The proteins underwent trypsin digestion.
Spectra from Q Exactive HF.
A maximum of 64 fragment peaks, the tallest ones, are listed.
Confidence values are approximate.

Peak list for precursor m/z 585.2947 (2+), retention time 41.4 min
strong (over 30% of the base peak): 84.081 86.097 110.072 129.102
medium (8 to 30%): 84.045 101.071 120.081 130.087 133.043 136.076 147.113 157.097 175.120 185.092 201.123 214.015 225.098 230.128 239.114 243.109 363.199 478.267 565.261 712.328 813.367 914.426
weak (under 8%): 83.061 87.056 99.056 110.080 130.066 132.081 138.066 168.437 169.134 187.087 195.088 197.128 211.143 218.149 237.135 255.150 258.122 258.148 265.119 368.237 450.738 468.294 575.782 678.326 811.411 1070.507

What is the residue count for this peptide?
It contains 11 residues.

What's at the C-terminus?
R, arginine.

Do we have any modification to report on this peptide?
None to report.

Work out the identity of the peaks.
120.081: imm(F) | 129.102: a2 | 157.097: b2 | 175.120: y1 | 363.199: y3 | 565.261: y5 | 712.328: y6 | 813.367: y7 | 914.426: y8 | 1070.507: y10

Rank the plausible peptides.
VGVTTFSDTSR (0.99)

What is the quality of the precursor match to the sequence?
The calculated m/z is 585.2935, so the error is +2.1 ppm.

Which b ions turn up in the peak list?
b2.

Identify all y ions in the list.
y1, y3, y5, y6, y7, y8 and y10.

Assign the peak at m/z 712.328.
The peak at m/z 712.328 is assigned to y6, which represents the last 6 residues (FSDTSR), charge 1+.